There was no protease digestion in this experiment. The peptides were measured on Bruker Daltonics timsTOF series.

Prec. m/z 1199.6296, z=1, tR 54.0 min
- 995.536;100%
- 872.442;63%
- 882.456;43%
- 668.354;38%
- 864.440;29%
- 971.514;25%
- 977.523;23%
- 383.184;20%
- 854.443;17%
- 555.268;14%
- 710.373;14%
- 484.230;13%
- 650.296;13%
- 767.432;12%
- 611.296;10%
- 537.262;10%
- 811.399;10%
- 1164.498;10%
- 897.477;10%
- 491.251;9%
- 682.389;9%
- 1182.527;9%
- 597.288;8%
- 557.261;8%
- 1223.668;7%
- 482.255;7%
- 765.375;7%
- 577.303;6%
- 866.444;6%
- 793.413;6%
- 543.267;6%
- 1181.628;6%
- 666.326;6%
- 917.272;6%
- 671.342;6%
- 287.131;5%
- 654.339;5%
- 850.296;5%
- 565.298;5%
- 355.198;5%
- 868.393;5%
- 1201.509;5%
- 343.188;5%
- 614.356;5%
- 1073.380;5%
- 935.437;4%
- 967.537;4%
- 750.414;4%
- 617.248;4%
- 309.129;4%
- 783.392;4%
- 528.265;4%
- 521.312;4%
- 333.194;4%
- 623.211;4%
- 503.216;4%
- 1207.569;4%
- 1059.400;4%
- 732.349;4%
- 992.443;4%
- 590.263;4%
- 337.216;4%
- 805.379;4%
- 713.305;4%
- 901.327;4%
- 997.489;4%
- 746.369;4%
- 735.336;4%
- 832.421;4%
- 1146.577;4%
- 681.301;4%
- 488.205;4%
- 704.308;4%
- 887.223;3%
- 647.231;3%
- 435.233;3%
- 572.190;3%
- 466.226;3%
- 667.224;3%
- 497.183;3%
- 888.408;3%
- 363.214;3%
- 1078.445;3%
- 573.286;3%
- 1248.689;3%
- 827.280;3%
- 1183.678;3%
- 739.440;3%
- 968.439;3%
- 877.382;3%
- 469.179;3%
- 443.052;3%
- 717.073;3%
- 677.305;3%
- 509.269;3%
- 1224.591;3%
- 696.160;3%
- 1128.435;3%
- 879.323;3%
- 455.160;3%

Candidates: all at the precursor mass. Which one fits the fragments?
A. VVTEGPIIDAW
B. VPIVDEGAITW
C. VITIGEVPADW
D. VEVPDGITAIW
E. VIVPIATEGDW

The answer is VEVPDGITAIW, option D.

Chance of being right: 0.99
Identified fragments:
995.54 → b10
872.44 → y8
882.46 → b9
864.44 → b9-18
971.51 → y9
977.52 → b10-18
854.44 → y8-18
555.27 → int. PDGITA
710.37 → b7
811.40 → b8
597.29 → b6
793.41 → b8-18
1181.63 → precursor-18
967.54 → a10